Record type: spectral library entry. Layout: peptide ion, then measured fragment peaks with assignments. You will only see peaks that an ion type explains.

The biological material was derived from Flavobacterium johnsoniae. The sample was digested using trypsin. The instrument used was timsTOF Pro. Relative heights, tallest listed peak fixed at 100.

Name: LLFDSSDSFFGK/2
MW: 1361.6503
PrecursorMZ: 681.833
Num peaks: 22
199.180 3 a_2
227.178 3 b_2
263.105 7 int FD
333.193 3 y_3-H2O
350.138 6 int FDS
351.200 14 y_3
374.247 3 b_3
376.187 3 int LFD
489.277 10 b_4
498.277 4 y_4
585.298 10 y_5
625.289 15 y_11++
787.361 24 y_7
847.382 4 b_8-H2O
874.396 36 y_8
971.412 2 y_9-H2O
989.425 53 y_9
1118.481 16 y_10-H2O
1136.493 100 y_10
1249.578 3 y_11
1250.581 4 y_11 isotope
1362.664 18 prec
Match confidence: 0.99

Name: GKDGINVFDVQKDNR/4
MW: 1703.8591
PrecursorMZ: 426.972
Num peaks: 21
289.163 30 y_2
362.172 12 int VFD
380.209 22 y_6++
404.190 17 y_3
437.729 6 y_7++
443.260 39 a_5
471.252 25 b_5
515.261 12 y_4-NH3
523.268 5 b_10++
532.283 60 y_4
568.273 7 b_6-NH3
585.300 12 b_6
642.329 8 y_5-H2O
643.318 59 y_5-NH3
660.347 100 y_5
742.385 8 y_6-NH3
759.412 39 y_6
856.428 12 y_7-H2O
857.412 13 y_7-NH3
874.438 22 y_7
1021.507 54 y_8
Match confidence: 0.99

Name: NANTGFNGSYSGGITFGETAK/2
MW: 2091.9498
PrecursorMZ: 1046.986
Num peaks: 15
319.198 2 y_3
401.178 1 b_4
505.265 3 y_5
588.246 2 b_6-NH3
652.324 2 y_6
753.379 5 y_7
863.368 1 b_9
866.458 1 y_8
923.479 1 y_9
1067.537 3 y_11
1340.576 1 b_14
1374.651 6 y_14
1890.855 1 y_19-NH3
1907.869 8 y_19
2092.959 100 prec
Match confidence: 0.99

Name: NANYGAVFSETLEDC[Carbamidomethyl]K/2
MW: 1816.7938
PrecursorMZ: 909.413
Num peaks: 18
406.172 15 int ANYG
422.173 15 y_3
463.198 33 b_4
520.218 16 b_5
551.215 22 y_4
574.219 32 b_6-NH3
591.254 28 b_6
662.327 20 a_7
672.311 14 b_7-H2O
673.296 38 b_7-NH3
690.325 30 b_7
837.387 15 b_8
900.399 100 prec-H2O++
981.422 17 y_8
1128.484 96 y_9
1227.553 40 y_10
1298.588 43 y_11
1518.677 28 y_13
Match confidence: 0.99

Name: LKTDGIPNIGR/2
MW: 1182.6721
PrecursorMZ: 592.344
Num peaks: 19
242.186 6 b_2
343.232 3 b_3
458.261 6 b_4
496.285 2 b_10-H2O++
497.271 3 b_5-H2O
515.286 7 b_5
526.797 4 y_10-H2O++
539.295 7 y_5-NH3
556.319 56 y_5
600.370 6 a_6
610.354 5 b_6-H2O
628.366 13 b_6
669.400 6 y_6
726.426 31 y_7
841.453 22 y_8
924.489 9 y_9-H2O
942.500 74 y_9
1070.596 47 y_10
1183.680 100 prec
Match confidence: 0.99